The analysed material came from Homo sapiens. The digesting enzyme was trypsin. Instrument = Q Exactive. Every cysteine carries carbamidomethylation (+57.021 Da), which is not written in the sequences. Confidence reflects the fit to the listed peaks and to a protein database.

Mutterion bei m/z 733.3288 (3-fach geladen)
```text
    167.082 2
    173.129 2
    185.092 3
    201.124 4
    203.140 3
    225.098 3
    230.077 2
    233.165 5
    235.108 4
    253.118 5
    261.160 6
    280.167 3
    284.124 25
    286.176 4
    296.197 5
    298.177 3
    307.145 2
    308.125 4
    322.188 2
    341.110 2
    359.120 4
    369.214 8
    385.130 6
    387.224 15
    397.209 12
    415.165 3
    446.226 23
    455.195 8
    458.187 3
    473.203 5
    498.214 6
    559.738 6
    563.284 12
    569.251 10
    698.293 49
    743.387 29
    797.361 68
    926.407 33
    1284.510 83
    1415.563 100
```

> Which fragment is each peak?
  1415.563 b12
  1284.510 b11
  797.361 b7
  698.293 b6
  926.407 b8
  284.124 PAD internal
  387.224 y4
  397.209 PADL internal
  569.251 b5
  369.214 y4-H2O
  385.130 b3
  498.214 b4
  201.124 SL internal
  359.120 END internal
  280.167 LPS-H2O internal
  458.187 VEND internal
  298.177 LPS internal
  415.165 MPAD internal
  225.098 b2
  203.140 y2
  185.092 PS internal
  230.077 ND internal
  167.082 PS-H2O internal
  341.110 END-H2O internal
  173.129 SL-CO internal

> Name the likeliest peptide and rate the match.
SHCIAEVENDEMPADLPSLA
How sure: almost certain
Close rivals: none found

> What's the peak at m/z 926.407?
You are looking at b8 at m/z 926.407, which corresponds to the first 8 residues (SHCIAEVE), charge 1+.